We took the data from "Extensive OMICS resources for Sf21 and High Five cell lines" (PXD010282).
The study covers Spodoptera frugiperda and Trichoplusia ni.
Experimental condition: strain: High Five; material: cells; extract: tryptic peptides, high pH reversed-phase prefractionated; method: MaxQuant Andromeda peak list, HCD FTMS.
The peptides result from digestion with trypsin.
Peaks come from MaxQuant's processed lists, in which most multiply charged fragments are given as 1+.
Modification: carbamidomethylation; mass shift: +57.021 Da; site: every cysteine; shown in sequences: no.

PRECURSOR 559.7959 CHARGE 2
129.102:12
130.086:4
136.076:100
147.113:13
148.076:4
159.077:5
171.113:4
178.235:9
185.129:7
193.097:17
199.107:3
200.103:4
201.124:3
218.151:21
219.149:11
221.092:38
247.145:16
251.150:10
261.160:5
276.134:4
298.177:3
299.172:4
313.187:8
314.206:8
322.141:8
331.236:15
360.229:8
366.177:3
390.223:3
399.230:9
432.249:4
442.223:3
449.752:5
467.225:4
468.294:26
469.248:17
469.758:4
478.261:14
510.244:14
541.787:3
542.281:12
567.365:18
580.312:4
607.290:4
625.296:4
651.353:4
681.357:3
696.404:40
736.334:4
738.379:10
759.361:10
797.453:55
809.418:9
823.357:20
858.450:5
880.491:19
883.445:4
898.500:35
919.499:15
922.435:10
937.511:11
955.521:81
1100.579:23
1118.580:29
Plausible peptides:
1) YGTTEVHLAK	99%
Modified residues: none
Chemical formula: C50H79N13O16
Calculated monoisotopic mass: 1117.5768 Da
Precursor mass error: +0.4 ppm
Explained intensity: 70%
Backbone bonds with an ion: 9 of 9
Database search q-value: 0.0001
From protein: Sterol carrier protein 2 (LOC113497353, A0A7E5VWG5)
Measured neutral mass: 1117.577 Da
Annotated peaks: 129.102 is y1-H2O; 130.086 is y1-NH3; 136.076 is imm. Y; 147.113 is y1; 159.077 is int(GT); 185.129 is int(LA); 193.097 is a2; 201.124 is y2-NH3; 218.151 is y2; 221.092 is b2; 251.150 is int(HL); 314.206 is y3-NH3; 322.141 is b3; 331.236 is y3; 366.177 is int(EVH); 390.223 is y7-H2O^2; 399.230 is y7^2; 442.223 is b8-H2O^2; 449.752 is y8^2; 467.225 is int(TEVH); 468.294 is y4; 478.261 is y9^2; 567.365 is y5; 696.404 is y6; 797.453 is y7; 880.491 is y8-H2O; 898.500 is y8; 937.511 is y9-H2O; 955.521 is y9; 1118.580 is precursor